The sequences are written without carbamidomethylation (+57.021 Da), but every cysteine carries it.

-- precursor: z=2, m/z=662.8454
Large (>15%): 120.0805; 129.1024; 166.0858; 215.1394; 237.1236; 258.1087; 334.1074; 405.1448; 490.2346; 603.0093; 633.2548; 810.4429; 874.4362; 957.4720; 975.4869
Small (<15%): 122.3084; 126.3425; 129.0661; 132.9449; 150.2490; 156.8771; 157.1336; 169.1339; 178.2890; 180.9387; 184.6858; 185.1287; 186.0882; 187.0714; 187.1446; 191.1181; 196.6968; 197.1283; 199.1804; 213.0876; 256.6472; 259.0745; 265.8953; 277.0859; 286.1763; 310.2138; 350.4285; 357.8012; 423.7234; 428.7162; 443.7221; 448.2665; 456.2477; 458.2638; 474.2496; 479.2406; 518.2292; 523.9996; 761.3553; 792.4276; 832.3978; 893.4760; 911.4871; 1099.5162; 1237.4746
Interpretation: AGEM[Oxidation]IDKLTLAF - 99%
Elemental formula: C59H97N13O19S; Calculated mass: 1323.6744 Da; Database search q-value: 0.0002; Source protein: F-ATPase gamma subunit (CELE_Y69A2AR.18, Q95XJ0); Position in protein: 266-277; Organism: Caenorhabditis elegans; Measured neutral mass: 1323.676 Da; Order taken from the database: A1-G2
Annotation: F immonium 120.0805 | b2+ 129.0661 | internal-LA-CO 157.1336 | y1+ 166.0858 | internal-LA 185.1287 | internal-GE 187.0714 | internal-LT-CO 187.1446 | internal-LT-H2O 197.1283 | internal-LT 215.1394 | y2+ 237.1236 | b3+ 258.1087 | internal-EM[Oxidation]-H2O 259.0745 | internal-EM[Oxidation] 277.0859 | internal-TLA 286.1763 | internal-GEM[Oxidation] 334.1074 | b4+ 405.1448 | b8-H2O++ 428.7162 | internal-DKLT 458.2638 | b9-H2O++ 479.2406 | a5+ 490.2346 | b5+ 518.2292 | b6+ 633.2548 | b7+ 761.3553 | b8-CH4SO+ 810.4429 | b8+ 874.4362 | b9-CH4SO+ 911.4871 | b9-H2O+ 957.4720 | b9+ 975.4869

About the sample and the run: Sample source (organism): Caenorhabditis elegans. Experimental condition: strain: syp-4::ha(ie29); gfp::cosa-1(meIs8); genotype: HA-tagged SYP-4, GFP-tagged COSA-1; material: meiotic nuclei from germline; time: young adult (48 hours after L1); medium: peptone-enriched nematode growth medium with E. coli OP50; treatment: bait: anti-HA antibody (SYP-4::HA); extract: anti-HA immunoprecipitation, in-gel digestion. The digesting enzyme was chymotrypsin.